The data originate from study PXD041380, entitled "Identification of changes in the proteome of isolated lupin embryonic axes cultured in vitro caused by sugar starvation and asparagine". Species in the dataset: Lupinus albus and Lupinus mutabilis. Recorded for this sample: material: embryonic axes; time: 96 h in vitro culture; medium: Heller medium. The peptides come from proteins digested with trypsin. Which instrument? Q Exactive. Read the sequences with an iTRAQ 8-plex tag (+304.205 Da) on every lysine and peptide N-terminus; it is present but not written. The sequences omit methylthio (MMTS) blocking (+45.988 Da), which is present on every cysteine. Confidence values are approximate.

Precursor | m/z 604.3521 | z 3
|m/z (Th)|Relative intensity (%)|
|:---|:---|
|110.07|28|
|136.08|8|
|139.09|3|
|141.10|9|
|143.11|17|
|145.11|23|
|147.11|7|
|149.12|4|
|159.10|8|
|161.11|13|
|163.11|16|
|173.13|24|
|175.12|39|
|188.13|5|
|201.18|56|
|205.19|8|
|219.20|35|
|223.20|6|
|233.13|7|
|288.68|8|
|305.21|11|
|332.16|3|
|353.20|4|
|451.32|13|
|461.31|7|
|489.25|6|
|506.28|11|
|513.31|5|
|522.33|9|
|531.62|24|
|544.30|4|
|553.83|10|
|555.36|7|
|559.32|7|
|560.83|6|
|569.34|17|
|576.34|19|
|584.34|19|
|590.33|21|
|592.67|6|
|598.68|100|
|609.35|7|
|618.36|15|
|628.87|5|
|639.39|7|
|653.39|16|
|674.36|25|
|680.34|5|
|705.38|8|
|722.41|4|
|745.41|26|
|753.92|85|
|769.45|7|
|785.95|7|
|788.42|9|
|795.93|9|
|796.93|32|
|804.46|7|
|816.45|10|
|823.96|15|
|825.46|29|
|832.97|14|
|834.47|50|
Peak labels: precursor-17^3 at 598.68, y1 at 175.12, y6 at 674.36, b2 at 576.34, b4^2 at 569.34, b6^2 at 653.39, y8^2 at 618.36, y4 at 506.28, tag ion at 305.21, y7^2 at 553.83, b3 at 705.38, b2^2 at 288.68, immonium Y at 136.08, b1 at 461.31, b5-17^2 at 609.35, b2-17 at 559.32, y4-17 at 489.25, b4-17^2 at 560.83, b3^2 at 353.20, int APY at 332.16
Shortlist:
1. RDEKPAPYAR, 0.99
Mods: only the fixed ones | Matched intensity: 32% | Bond coverage: 6 of 9 | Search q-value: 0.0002 | Residues the ladder does not order: P5-A6, P7-A9